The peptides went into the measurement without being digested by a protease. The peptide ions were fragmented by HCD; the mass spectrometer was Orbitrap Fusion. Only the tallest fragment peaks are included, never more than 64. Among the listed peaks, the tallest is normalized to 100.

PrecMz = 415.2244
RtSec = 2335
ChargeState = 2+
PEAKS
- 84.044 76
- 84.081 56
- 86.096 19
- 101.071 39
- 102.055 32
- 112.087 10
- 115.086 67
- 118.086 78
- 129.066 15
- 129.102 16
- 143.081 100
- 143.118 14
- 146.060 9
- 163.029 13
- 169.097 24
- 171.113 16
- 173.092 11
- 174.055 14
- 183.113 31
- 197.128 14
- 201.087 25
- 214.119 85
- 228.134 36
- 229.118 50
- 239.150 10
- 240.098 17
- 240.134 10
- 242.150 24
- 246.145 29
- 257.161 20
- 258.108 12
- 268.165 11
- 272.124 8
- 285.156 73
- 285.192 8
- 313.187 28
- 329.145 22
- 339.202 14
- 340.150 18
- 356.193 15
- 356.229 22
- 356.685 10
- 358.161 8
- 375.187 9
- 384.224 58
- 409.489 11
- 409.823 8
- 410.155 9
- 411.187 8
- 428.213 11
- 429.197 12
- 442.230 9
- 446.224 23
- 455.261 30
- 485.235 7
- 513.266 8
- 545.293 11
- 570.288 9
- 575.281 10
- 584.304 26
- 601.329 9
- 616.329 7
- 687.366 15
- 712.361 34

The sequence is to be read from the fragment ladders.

At charge 2+, a precursor m/z of 415.2244 gives a neutral mass of 828.434 Da.

The y ions, taken from the C-terminus, build up from water plus a proton (19.018):
y1 118.086: +99.068 = V
y2 246.145: +128.059 = Q
y3 375.187: +129.042 = E
y4 446.224: +71.037 = A
y5 545.293: +99.069 = V
y6 616.329: +71.036 = A
y7 687.366: +71.037 = A
The last y ion falls 142.08 short of MH+, which corresponds to a gap consistent with A + A

The b series is read from the N-terminus and starts from a proton (1.007):
b2 143.081: +142.074 = a gap consistent with A + A
b3 214.119: +71.038 = A
b4 285.156: +71.037 = A
b5 384.224: +99.068 = V
b6 455.261: +71.037 = A
b7 584.304: +129.043 = E
b8 712.361: +128.057 = Q
Final b -> MH+ less water: 99.07 = V

From these steps alone: [142.074]AAVAEQV.

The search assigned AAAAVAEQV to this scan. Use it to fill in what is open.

Gap 142.074 -> AA (142.074)
Calculated mass 828.434 Da; observed 828.434 Da.

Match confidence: 0.99
Peaks accounted for: 118.086 is y1 | 246.145 is y2 | 375.187 is y3 | 446.224 is y4 | 545.293 is y5 | 616.329 is y6 | 687.366 is y7 | 143.081 is b2 | 214.119 is b3 | 285.156 is b4 | 384.224 is b5 | 455.261 is b6 | 584.304 is b7 | 712.361 is b8 | 228.134 is y2-H2O | 229.118 is y2-NH3 | 358.161 is y3-NH3 | 428.213 is y4-H2O | 429.197 is y4-NH3 | 115.086 is a2 | 257.161 is a4 | 356.229 is a5 | 143.118 is internal-AV-CO | 171.113 is internal-AV | 173.092 is internal-AE-CO | 201.087 is internal-AE | 240.098 is internal-EQ-H2O | 242.150 is internal-AAV | 258.108 is internal-EQ | 313.187 is internal-AAAV | 329.145 is internal-AEQ | 84.044 is E-H2O immonium | 101.071 is Q immonium | 102.055 is E immonium